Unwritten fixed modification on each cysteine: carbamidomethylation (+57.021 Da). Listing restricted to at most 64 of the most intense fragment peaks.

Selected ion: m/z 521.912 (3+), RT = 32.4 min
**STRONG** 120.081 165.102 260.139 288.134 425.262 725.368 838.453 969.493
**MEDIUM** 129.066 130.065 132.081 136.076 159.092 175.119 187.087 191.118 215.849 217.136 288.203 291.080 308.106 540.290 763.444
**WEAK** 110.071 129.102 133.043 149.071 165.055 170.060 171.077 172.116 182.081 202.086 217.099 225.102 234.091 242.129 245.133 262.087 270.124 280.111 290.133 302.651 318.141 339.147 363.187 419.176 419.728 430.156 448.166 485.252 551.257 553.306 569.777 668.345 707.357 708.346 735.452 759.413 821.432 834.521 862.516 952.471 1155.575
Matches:
* FCTWMLGQDHIR (very strong)
Formula: C69H102N20O18S2
Calculated monoisotopic mass: 1562.7122 Da
Explained intensity: 70%
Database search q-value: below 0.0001
Measured neutral mass: 1562.714 Da
Identified fragments:
110.071 → imm(H)
120.081 → imm(F)
133.043 → imm(C(cam))
159.092 → imm(W)
175.119 → y1
217.136 → internal ML-CO
234.091 → internal CT-CO
245.133 → internal ML
260.139 → internal TW-CO
262.087 → internal CT
270.124 → internal TW-H2O
280.111 → a2
288.134 → internal TW
288.203 → y2
308.106 → b2
363.187 → y6++
419.176 → internal TWM
419.728 → y7++
425.262 → y3
430.156 → internal CTW-H2O
448.166 → internal CTW
485.252 → y8++
540.290 → y4
569.777 → y9-NH3++
668.345 → y5
707.357 → y6-H2O
708.346 → y6-NH3
725.368 → y6
821.432 → y7-NH3
838.453 → y7
952.471 → y8-NH3
969.493 → y8
1155.575 → y9

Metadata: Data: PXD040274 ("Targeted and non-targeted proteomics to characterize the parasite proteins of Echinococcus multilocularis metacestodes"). Derived from Echinococcus multilocularis. The sample: material: metacestode vesicle tissue; method: nanoLC C18, Q Exactive, data-dependent label-free. The protein sample was treated with trypsin for digestion. Peptide fragmentation: HCD.